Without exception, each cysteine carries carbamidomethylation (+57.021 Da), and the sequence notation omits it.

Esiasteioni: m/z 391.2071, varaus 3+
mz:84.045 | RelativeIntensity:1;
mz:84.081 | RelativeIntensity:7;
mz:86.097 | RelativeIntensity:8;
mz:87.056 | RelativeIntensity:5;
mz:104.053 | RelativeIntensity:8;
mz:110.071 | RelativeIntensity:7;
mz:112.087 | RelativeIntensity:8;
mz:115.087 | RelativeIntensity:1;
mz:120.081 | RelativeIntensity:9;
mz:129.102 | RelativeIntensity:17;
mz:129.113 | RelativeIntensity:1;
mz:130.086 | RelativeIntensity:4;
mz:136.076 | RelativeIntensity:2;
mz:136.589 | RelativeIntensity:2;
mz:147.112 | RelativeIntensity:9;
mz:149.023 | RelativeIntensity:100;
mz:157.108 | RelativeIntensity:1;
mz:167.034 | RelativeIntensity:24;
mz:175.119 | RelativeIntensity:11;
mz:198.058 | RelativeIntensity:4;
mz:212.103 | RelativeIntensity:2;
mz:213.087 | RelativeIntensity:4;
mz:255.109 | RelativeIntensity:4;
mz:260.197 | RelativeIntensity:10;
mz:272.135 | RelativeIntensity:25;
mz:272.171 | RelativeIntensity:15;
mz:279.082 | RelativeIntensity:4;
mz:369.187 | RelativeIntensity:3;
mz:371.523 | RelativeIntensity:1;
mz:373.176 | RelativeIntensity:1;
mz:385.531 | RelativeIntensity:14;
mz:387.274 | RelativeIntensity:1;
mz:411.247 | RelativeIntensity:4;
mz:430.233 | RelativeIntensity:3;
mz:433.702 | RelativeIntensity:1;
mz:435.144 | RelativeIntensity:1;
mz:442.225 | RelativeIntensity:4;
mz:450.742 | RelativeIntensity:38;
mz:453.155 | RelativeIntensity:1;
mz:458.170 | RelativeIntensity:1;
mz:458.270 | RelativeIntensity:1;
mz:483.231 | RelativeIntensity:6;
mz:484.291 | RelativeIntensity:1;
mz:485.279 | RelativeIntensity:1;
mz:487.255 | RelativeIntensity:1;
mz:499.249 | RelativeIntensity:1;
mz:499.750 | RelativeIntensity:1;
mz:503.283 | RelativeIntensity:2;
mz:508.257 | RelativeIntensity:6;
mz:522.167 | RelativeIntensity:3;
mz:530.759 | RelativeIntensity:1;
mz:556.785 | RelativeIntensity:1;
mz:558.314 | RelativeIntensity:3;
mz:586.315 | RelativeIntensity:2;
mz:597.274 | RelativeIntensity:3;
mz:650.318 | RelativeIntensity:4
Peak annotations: N immonium = 87.06, R-NH3 immonium = 112.09, F immonium = 120.08, a1 = 129.11, y2++ = 136.59, y1-H2O = 157.11, y1 = 175.12, b2-NH3 = 255.11, b2 = 272.14, y2 = 272.17, b3 = 369.19, parent-NH3+++ = 385.53, y3-NH3 = 411.25, y7-NH3++ = 442.23, y7++ = 450.74, b4 = 483.23, b8++ = 499.25, b8++ M+1 = 499.75, y8++ = 508.26, y4-NH3 = 558.31, b5 = 597.27
Putative peptide: RDPNNFRPR, probability 0.99
Theoretical neutral mass: 1170.6006 Da
Share of listed intensity explained: 41%
Cleavages seen: 7 of 8
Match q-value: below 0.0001
Organism: Nasonia vitripennis
Precursor neutral mass: 1170.599 Da
Stretches of unproven order: F6-R7

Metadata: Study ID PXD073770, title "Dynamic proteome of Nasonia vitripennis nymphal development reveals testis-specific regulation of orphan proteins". Organism(s): Nasonia vitripennis. Digestion protease: trypsin. The measurements were made on Q Exactive HF.